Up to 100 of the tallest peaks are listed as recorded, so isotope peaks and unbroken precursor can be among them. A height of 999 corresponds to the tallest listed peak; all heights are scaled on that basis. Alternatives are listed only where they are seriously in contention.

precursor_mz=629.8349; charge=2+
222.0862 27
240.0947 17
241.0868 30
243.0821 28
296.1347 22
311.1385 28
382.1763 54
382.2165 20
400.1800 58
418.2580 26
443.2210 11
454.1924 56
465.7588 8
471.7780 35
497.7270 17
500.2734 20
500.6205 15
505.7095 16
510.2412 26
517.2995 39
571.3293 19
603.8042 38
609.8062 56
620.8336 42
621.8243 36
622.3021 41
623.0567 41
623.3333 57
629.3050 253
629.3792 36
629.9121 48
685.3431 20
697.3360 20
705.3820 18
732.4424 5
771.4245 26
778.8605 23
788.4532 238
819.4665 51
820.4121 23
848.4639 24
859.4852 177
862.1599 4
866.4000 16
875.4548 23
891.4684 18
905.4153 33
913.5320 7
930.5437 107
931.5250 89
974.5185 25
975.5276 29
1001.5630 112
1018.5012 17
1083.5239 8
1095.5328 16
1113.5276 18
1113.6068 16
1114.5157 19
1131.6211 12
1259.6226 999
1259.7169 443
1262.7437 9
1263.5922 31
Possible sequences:
- EQAAAGK(+86.04)QLEK | good, 90%
Formula: C53H91N15O20 | Monoisotopic mass: 1257.6565 Da | Precursor error: -1.0 ppm | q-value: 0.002 | Organism: Mus musculus
Fragment matches:
y4	517.30
y6	788.45
y7	859.49
y8	930.54
y8²⁺	465.76
y9	1001.56
b4	400.18
y4-NH3	500.27
y6-NH3	771.42
b2-H2O	240.09
b2-NH3	241.09
b3-H2O	311.14
b4-H2O	382.18
b5-NH3	454.19
b6-H2O	510.24
b10-NH3	1095.53
parent-H2O²⁺	620.83

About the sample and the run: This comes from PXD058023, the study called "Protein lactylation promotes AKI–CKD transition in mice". Sample: Mus musculus. Digestion of the proteins employed trypsin. Data were collected on timsTOF Pro. The software merged each recognised isotope cluster into one peak at charge 1.